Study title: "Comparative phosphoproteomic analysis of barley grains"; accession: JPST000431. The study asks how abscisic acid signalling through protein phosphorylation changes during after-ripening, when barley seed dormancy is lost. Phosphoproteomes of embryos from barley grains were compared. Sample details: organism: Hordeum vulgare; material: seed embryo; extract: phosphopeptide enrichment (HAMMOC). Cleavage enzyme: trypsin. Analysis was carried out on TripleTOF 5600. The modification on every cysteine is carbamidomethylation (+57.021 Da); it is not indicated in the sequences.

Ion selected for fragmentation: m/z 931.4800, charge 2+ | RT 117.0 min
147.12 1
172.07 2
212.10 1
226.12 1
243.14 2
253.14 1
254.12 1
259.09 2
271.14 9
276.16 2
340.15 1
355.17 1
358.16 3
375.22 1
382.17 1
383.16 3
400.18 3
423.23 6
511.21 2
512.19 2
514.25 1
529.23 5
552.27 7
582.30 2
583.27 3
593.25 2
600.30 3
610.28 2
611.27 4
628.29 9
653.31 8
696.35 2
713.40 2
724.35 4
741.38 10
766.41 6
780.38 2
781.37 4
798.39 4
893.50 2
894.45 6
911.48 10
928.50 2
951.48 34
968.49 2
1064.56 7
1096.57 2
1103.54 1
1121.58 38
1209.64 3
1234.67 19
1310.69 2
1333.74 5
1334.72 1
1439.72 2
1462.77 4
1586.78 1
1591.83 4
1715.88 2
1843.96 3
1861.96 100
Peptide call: NGVEEVLGLGQLTEFEK (confidence 0.99)
Modified residues: none
Error: -0.8 ppm
Cleavages seen: 15 of 16
Stretches of unproven order: N1-G2
Labelled peaks:
172.07: b(2)+
243.14: a(3)+
254.12: b(3)-NH3+
259.09: internal EE
271.14: b(3)+
276.16: y(2)+
340.15: internal VEE-H2O
358.16: internal VEE
382.17: b(4)-H2O+
383.16: b(4)-NH3+
400.18: b(4)+
423.23: y(3)+
511.21: b(5)-H2O+
512.19: b(5)-NH3+
529.23: b(5)+
552.27: y(4)+
600.30: a(6)+
610.28: b(6)-H2O+
611.27: b(6)-NH3+
628.29: b(6)+
653.31: y(5)+
724.35: b(7)-NH3+
741.38: b(7)+
766.41: y(6)+
780.38: b(8)-H2O+
781.37: b(8)-NH3+
798.39: b(8)+
894.45: y(7)+
911.48: b(9)+
951.48: y(8)+
968.49: b(10)+
1064.56: y(9)+
1096.57: b(11)+
1121.58: y(10)+
1209.64: b(12)+
1234.67: y(11)+
1310.69: b(13)+
1333.74: y(12)+
1439.72: b(14)+
1462.77: y(13)+
1586.78: b(15)+
1591.83: y(14)+
1715.88: b(16)+
1861.96: prec+